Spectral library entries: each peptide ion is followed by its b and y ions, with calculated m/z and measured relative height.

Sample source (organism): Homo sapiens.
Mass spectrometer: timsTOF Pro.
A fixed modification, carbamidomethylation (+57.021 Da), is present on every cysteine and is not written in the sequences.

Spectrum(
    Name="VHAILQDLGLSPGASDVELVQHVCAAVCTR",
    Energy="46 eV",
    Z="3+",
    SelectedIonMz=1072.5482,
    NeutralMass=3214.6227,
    peak_list=[
    (421.256,53,"b4"),
    (436.197,56,"y3"),
    (534.340,53,"b5"),
    (535.266,35,"y4"),
    (537.253,58,"y9++"),
    (601.282,92,"y10++"),
    (662.398,100,"b6"),
    (777.425,63,"b7"),
    (821.414,82,"y14++"),
    (837.371,39,"y7"),
    (890.509,71,"b8"),
    (901.968,100,"b18++"),
    (936.439,39,"y8"),
    (947.531,39,"b9"),
    (1008.044,46,"b20++"),
    (1034.999,66,"y19++"),
    (1060.615,52,"b10"),
    (1073.498,35,"y9"),
    (1078.515,91,"y20++"),
    (1135.057,34,"y21++"),
    (1147.647,55,"b11"),
    (1190.137,70,"b23++"),
    (1201.557,31,"y10"),
    (1220.110,63,"y23++"),
    (1277.623,34,"y24++"),
    (1300.625,51,"y11"),
    (1390.724,55,"b27++"),
    (1398.194,35,"y26++")
]
)

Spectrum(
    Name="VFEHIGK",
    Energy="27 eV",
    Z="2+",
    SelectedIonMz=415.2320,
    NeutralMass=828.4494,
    peak_list=[
    (247.144,27,"b2"),
    (317.218,100,"y3"),
    (454.277,97,"y4"),
    (513.246,31,"b4"),
    (583.320,93,"y5"),
    (683.351,31,"b6"),
    (730.388,84,"y6")
]
)

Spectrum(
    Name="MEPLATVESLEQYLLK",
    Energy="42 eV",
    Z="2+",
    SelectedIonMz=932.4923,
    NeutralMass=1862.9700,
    peak_list=[
    (358.143,58,"b3"),
    (542.264,100,"b5"),
    (664.403,32,"y5"),
    (742.380,80,"b7"),
    (793.445,35,"y6"),
    (958.455,61,"b9"),
    (993.562,30,"y8"),
    (1122.604,51,"y9"),
    (1221.672,24,"y10"),
    (1322.720,39,"y11"),
    (1393.757,51,"y12")
]
)

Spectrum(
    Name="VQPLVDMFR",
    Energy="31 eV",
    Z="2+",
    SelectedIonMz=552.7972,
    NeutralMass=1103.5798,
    peak_list=[
    (453.228,35,"y3"),
    (568.255,100,"y4"),
    (667.323,52,"y5"),
    (780.407,41,"y6"),
    (877.460,14,"y7")
]
)

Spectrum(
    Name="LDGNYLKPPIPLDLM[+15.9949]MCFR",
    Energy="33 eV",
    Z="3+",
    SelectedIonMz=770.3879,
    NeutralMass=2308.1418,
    peak_list=[
    (286.140,100,"b3"),
    (400.183,30,"b4"),
    (451.243,58,"b8++"),
    (556.311,56,"b10++"),
    (563.246,39,"b5"),
    (599.775,49,"y9++"),
    (613.258,58,"y4"),
    (676.330,36,"b6"),
    (753.369,56,"y12++"),
    (760.294,55,"y5"),
    (775.435,29,"b14++"),
    (804.425,6,"b7"),
    (817.417,44,"y13++"),
    (873.378,30,"y6"),
    (873.959,33,"y14++"),
    (901.478,33,"b8"),
    (988.405,10,"y7"),
    (994.488,39,"b17++"),
    (998.531,28,"b9"),
    (1012.512,42,"y16++"),
    (1041.023,31,"y17++"),
    (1101.489,27,"y8"),
    (1111.615,42,"b10"),
    (1198.542,29,"y9"),
    (1208.667,13,"b11"),
    (1505.731,29,"y12")
]
)

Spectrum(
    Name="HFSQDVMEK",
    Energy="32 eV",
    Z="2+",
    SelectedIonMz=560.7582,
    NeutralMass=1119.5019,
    peak_list=[
    (276.155,38,"y2"),
    (285.135,46,"b2"),
    (407.196,93,"y3"),
    (506.264,100,"y4"),
    (615.252,56,"b5"),
    (714.321,38,"b6"),
    (749.350,35,"y6"),
    (836.382,37,"y7"),
    (845.361,41,"b7"),
    (974.404,36,"b8"),
    (983.450,56,"y8")
]
)

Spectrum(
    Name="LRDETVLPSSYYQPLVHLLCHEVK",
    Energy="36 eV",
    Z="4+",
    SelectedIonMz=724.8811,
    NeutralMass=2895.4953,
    peak_list=[
    (512.283,22,"y4"),
    (514.262,50,"b4"),
    (518.274,83,"y8++"),
    (567.808,40,"y9++"),
    (615.310,50,"b5"),
    (672.313,48,"y5"),
    (672.876,42,"y11++"),
    (714.378,45,"b6"),
    (736.906,56,"y12++"),
    (785.397,13,"y6"),
    (818.437,55,"y13++"),
    (827.462,100,"b7"),
    (898.482,31,"y7"),
    (899.969,40,"y14++"),
    (931.488,42,"b16++"),
    (943.485,58,"y15++"),
    (987.001,61,"y16++"),
    (1011.547,31,"b9"),
    (1035.527,36,"y17++"),
    (1035.540,48,"y8"),
    (1134.609,25,"y9"),
    (1261.642,5,"b11"),
    (1344.746,23,"y11"),
    (1472.804,61,"y12")
]
)

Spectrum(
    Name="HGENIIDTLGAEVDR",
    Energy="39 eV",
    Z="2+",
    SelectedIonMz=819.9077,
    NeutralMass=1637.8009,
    peak_list=[
    (324.130,46,"b3"),
    (438.173,37,"b4"),
    (518.257,34,"y4"),
    (551.257,35,"b5"),
    (646.315,28,"y6"),
    (664.341,40,"b6"),
    (759.400,24,"y7"),
    (779.368,44,"b7"),
    (860.447,36,"y8"),
    (880.416,100,"b8"),
    (975.474,25,"y9"),
    (993.500,37,"b9"),
    (1088.558,42,"y10"),
    (1201.642,53,"y11"),
    (1444.728,6,"y13"),
    (1501.749,27,"y14")
]
)

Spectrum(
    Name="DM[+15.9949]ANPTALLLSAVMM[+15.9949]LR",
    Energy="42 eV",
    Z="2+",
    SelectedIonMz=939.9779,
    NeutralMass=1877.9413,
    peak_list=[
    (334.107,85,"b3"),
    (448.150,87,"b4"),
    (665.347,77,"y5"),
    (717.287,59,"b7"),
    (736.384,52,"y6"),
    (823.416,66,"y7"),
    (830.371,100,"b8"),
    (936.501,64,"y8"),
    (943.455,72,"b9"),
    (1049.585,68,"y9"),
    (1162.669,60,"y10"),
    (1233.706,45,"y11"),
    (1431.806,46,"y13")
]
)